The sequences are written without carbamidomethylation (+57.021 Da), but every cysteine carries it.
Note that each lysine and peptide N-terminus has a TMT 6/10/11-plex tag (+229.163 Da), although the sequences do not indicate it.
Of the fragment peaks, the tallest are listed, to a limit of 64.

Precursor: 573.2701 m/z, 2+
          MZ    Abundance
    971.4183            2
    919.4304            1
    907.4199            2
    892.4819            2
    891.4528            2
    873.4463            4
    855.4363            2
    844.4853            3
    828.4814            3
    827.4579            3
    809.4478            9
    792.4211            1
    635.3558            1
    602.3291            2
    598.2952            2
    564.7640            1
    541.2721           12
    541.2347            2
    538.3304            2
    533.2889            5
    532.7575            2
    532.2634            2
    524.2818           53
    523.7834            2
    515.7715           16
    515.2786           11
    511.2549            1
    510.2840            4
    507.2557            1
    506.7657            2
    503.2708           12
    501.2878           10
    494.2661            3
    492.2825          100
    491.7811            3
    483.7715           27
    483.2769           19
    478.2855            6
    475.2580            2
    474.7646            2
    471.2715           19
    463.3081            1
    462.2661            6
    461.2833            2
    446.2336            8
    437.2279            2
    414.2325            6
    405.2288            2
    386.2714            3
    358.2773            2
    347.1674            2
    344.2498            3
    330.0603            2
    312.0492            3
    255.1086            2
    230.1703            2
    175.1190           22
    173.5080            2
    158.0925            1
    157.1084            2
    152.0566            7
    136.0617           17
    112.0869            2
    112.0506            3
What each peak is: y(1) +R = 175.1190 | y(3) +GD = 347.1674 | y(4) +V = 446.2336 | b(1) +R = 386.2714 | b(6) = 971.4183 | y(1)-H2O = 157.1084 | y(1)-NH3 = 158.0925 | b(3)-H3PO4 = 602.3291 | b(6)-H3PO4 = 873.4463 | b(6)-CH4SO = 907.4199 | b(6)-H3PO4^2 = 437.2279 | a(1) = 358.2773 | precursor-H3PO4^2 = 524.2818 | precursor-CH4SO^2 = 541.2721 | immonium R-NH3 = 112.0869 | intact tag = 230.1703
Suggested sequence: RM[Oxidation]S[Phospho]VGDR [0.99]
Modifications: oxidation on M2 and phosphorylation on S3
Calculated monoisotopic mass: 1144.5263 Da
Precursor mass error: -0.6 ppm
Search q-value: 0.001
Protein: Tensin-1 (TNS1, Q9HBL0)
Organism: Homo sapiens

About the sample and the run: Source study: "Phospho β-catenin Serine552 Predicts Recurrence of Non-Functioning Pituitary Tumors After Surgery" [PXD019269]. Species sampled: Homo sapiens. Sample details: material: pituitary tumour tissue; clinical group: non-functioning pituitary tumour; extract: TiO2 phosphopeptide enrichment; tmt channels: non-invasive/non-recurrent (126), invasive (127, 129), recurrent (130); fraction: bRPLC fraction 9. Digestion enzyme: trypsin. The instrument in this experiment was LTQ Orbitrap; ions were fragmented by HCD.